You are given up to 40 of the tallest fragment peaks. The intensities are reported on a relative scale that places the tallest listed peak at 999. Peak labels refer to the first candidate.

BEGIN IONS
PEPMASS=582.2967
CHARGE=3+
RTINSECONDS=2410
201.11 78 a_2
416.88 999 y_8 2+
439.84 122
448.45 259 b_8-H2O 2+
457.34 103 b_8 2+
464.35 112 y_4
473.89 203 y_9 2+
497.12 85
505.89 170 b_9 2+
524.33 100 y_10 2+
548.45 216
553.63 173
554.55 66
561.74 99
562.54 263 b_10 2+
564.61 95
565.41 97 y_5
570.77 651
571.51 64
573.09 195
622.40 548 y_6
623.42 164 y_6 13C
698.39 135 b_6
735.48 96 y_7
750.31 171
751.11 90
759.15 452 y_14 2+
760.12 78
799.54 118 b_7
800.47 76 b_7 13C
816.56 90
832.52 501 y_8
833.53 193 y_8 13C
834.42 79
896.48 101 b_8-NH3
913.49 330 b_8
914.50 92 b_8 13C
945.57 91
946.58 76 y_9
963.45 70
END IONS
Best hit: DIKDPETNPIGTGPYK
Reliability: confident, 99%
Other contenders: nothing close
Calculated mass: 1743.8679 Da; Precursor mass error: +0.2 ppm; Bonds covered: 8 of 15; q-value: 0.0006; From protein: Peptide/nickel transport system substrate-binding protein (SAMN02745229_00618, A0A1M5TTC9); Position in protein: 171-186; Species: Butyrivibrio fibrisolvens; Residues the ladder does not order: D1-I2, K3-E6, G13-K16

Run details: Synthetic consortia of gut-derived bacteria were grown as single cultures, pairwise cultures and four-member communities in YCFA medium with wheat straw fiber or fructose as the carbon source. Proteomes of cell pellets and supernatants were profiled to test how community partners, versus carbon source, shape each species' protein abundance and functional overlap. Digestion: trypsin. Spectra were acquired by CID fragmentation. Low-resolution MS/MS; allow 0.5 m/z on fragment masses.